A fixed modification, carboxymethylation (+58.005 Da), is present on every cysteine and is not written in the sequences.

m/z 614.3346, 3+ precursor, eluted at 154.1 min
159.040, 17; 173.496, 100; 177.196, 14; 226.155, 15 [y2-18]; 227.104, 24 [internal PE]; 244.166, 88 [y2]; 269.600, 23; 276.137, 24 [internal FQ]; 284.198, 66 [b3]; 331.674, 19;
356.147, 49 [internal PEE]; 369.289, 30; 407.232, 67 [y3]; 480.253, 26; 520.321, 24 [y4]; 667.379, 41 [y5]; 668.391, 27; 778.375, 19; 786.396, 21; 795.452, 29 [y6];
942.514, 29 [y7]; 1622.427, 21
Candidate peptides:
- LGLIPEEFFQFLYPK | 99%
PTMs: none | Elemental formula: C93H133N17O22 | Calculated mass: 1839.9811 Da | Precursor mass error: +0.5 ppm | Bond coverage: 7 of 14 | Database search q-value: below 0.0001 | Observed mass: 1839.982 Da

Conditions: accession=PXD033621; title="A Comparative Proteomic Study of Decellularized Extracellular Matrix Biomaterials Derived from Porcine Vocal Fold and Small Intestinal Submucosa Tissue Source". The sample was obtained from Sus scrofa. Proteins were digested with trypsin. The measurements were made on Orbitrap Fusion.